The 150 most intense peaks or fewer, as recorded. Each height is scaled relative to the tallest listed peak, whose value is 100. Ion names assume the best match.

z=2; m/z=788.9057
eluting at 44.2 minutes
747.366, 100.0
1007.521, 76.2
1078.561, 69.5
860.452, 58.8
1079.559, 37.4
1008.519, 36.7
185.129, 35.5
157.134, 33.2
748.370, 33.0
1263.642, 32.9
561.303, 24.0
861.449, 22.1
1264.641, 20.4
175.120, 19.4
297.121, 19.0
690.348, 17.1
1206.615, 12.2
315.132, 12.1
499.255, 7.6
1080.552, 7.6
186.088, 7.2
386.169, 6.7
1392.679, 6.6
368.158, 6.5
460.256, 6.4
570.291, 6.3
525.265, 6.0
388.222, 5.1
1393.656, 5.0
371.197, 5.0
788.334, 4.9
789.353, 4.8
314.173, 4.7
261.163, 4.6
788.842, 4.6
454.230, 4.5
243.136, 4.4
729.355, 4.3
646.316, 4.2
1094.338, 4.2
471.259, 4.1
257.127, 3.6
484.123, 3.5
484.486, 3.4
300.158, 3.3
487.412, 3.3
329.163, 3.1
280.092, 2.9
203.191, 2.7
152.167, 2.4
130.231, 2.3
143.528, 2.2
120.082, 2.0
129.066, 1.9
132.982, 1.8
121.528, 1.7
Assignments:
Imm-F: 120.082
a2+: 157.134
y1+: 175.120
b2+: 185.129
internal-GQ: 186.088
internal-LE: 243.136
internal-GQA: 257.127
internal-FL: 261.163
internal-EGQ-H2O: 297.121
internal-LEG: 300.158
b3+: 314.173
internal-EGQ: 315.132
b4+: 371.197
internal-EGQA: 386.169
y4+: 460.256
a5+: 471.259
b5+: 499.255
y5+: 561.303
b6+: 570.291
y6+: 690.348
y7-H2O+: 729.355
y7+: 747.366
y7+ 13C: 748.370
y8+: 860.452
y8+ 13C: 861.449
y9+: 1007.521
y9+ 13C: 1008.519
y10+: 1078.561
y10+ 13C: 1079.559
y11+: 1206.615
y12+: 1263.642
y12+ 13C: 1264.641
y13+: 1392.679
Ranking:
* ALEGQAFLGETGLDR - 99%
Modifications: none
Elemental formula: C68H109N19O24
Calculated mass: 1575.7893 Da
From protein: Prickle-like protein 4 (PRICKLE4, Q2TBC4)
Precursor neutral mass: 1575.797 Da
Residues the ladder does not order: A1-L2, G12-D14

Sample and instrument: The sample was sourced from Homo sapiens. The technique used to fragment the peptides was HCD.